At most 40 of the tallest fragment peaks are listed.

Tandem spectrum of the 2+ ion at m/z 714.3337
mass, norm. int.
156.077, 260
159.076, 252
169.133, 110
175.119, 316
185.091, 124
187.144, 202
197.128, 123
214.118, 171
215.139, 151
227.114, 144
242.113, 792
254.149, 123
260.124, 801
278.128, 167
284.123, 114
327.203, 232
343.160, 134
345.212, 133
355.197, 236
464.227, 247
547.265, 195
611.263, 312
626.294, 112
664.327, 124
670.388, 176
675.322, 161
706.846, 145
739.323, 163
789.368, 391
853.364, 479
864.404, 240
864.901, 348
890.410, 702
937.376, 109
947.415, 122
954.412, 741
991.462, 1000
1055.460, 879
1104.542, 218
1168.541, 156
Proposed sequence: TGTLTTNQM[Oxidation]SVCR
Estimated probability: 0.99
Mods: oxidation on M9; Calculated mass: 1426.6544 Da; Error: -1.1 ppm; Observed mass: 1426.653 Da; Order not shown by the fragments: T1-G2, S10-V11
Marked peaks: {"y1": 175.119, "y2": 278.128, "y4": 464.227, "y5": 611.263, "y6": 739.323, "y7": 853.364, "y8": 954.412, "y9": 1055.460, "y10": 1168.541, "b2": 159.076, "b3": 260.124, "y5-CH4SO": 547.265, "y6-CH4SO": 675.322, "y7-CH4SO": 789.368, "y8-CH4SO": 890.410, "y9-CH4SO": 991.462, "y10-CH4SO": 1104.542, "y11-H2O++": 626.294, "b3-H2O": 242.113, "b4-H2O": 355.197, "b9-NH3": 947.415, "int. TL-CO": 187.144, "int. TL-H2O": 197.128, "int. TL": 215.139}

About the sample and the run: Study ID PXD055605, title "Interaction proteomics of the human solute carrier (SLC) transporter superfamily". Material from Homo sapiens was analysed. Experimental condition: strain: HEK 293 Jump In T-REx; material: cells; genotype: overexpression of strep-HA-tagged SLC15A3; treatment: doxycycline induction; dose: 1 µg/mL doxycycline; time: 24 h induction; medium: high-glucose DMEM with 10% FBS; extract: StrepTactin affinity purification. The protease here was trypsin. Fragmentation was carried out by HCD, with Q Exactive as the instrument.